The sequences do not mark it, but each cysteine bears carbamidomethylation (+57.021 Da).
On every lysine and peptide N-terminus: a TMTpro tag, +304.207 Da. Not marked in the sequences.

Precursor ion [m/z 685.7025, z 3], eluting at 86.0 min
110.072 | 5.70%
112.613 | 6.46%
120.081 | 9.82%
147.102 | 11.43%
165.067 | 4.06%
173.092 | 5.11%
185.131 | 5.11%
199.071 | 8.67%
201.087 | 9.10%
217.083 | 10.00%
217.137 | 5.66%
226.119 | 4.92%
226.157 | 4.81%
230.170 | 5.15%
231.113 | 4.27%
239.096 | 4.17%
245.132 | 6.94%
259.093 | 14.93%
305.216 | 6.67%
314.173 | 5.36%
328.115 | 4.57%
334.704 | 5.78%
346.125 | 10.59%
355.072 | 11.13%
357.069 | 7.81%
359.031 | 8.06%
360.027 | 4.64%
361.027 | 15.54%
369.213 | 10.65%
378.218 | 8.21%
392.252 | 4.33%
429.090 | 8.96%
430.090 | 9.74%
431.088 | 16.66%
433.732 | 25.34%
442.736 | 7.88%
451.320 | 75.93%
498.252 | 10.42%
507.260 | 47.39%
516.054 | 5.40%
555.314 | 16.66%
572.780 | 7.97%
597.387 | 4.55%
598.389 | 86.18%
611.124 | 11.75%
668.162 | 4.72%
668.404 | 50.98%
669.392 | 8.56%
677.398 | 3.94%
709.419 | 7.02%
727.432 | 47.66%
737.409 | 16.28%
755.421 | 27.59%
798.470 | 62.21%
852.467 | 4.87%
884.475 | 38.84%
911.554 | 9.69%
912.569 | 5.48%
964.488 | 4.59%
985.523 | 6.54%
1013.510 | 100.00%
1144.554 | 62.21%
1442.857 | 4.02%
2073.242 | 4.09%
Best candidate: SYLSEEMIAEFK
Confidence in the match: high, 99%
Modified residues: only the fixed ones
Molecular formula: C81[13C]14H149N15[15N]4O28S
Mass error: -1.7 ppm
Bonds covered: 11 of 11
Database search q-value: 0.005
Protein match: Troponin C, skeletal muscle (TNNC2, P02585)
Position in protein: 10-21
Taxon: Homo sapiens
Precursor neutral mass: 2054.086 Da
Fragment annotation:
120.081 → imm. F
173.092 → int(AE-28)
185.131 → int(IA)
199.071 → int(SE-18)
201.087 → int(AE)
217.083 → int(SE)
217.137 → int(MI-28)
245.132 → int(MI)
259.093 → int(EE)
305.216 → whole tag
314.173 → int(IAE)
328.115 → int(SEE-18)
346.125 → int(SEE)
392.252 → b1
451.320 → y1
555.314 → b2
598.389 → y2
668.404 → b3
709.419 → y3-18
727.432 → y3
737.409 → b4-18
755.421 → b4
798.470 → y4
884.475 → b5
911.554 → y5
912.569 → y5 13C
985.523 → a6
1013.510 → b6
1144.554 → b7

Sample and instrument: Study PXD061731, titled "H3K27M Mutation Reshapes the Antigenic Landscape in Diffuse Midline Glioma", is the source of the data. Sample source (organism): Homo sapiens. Cell pellets lysed in CHAPS buffer; HLA-I complexes immunoprecipitated with W6/32 on magnetic protein A beads; acid elution, C18 cleanup, stepwise acetonitrile fractions pooled into three pools; nanoLC C18 90-min gradient, Orbitrap Exploris 480 DDA, HCD. Recorded for this sample: strain: BT245; material: cells; genotype: H3K27M mutant (parental); health: diffuse midline glioma, H3K27-altered; treatment: untreated; medium: tumour stem medium; extract: HLA class I immunoprecipitation (W6/32). The protease used was trypsin. How were the spectra acquired? On Orbitrap Exploris 480, using HCD.